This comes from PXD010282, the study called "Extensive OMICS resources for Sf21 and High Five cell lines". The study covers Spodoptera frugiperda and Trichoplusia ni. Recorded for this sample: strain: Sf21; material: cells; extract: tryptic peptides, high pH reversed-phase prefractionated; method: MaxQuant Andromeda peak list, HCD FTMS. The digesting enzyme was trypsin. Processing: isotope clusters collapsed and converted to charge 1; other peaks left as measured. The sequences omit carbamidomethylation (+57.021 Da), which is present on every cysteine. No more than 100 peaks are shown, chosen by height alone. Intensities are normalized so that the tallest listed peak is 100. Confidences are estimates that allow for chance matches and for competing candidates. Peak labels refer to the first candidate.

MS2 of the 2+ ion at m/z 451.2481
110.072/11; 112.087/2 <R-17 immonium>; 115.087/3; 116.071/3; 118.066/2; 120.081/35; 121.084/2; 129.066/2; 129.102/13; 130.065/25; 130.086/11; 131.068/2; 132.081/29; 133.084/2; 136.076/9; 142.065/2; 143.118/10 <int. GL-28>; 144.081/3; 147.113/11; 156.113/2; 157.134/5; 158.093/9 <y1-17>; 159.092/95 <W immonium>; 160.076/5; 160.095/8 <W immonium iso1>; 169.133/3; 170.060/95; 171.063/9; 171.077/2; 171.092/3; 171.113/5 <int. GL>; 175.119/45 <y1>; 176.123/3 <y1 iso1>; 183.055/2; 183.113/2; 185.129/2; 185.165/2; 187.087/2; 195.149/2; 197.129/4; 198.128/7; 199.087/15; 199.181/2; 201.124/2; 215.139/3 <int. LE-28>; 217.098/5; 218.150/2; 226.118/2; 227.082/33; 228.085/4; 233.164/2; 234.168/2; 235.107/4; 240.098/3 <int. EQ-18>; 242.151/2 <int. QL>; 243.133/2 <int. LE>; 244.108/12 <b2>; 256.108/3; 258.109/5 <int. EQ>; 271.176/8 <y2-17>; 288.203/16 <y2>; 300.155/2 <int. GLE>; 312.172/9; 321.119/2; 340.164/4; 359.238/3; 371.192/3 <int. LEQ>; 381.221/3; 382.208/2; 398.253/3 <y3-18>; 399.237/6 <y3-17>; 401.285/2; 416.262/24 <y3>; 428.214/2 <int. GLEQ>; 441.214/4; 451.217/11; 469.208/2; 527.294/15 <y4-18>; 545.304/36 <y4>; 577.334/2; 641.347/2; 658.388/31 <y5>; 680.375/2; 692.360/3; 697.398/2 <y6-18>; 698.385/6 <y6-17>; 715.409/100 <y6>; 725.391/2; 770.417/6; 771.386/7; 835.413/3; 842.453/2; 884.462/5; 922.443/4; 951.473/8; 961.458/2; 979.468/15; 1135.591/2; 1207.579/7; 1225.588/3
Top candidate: WGLEQLR
Assignment confidence: 99%
PTMs: none
Monoisotopic mass: 900.4818 Da
Precursor error: -0.1 ppm
Matched intensity: 48%
Cleavages seen: 6 of 6
Neutral mass: 900.482 Da
Residues whose order the peaks leave open: none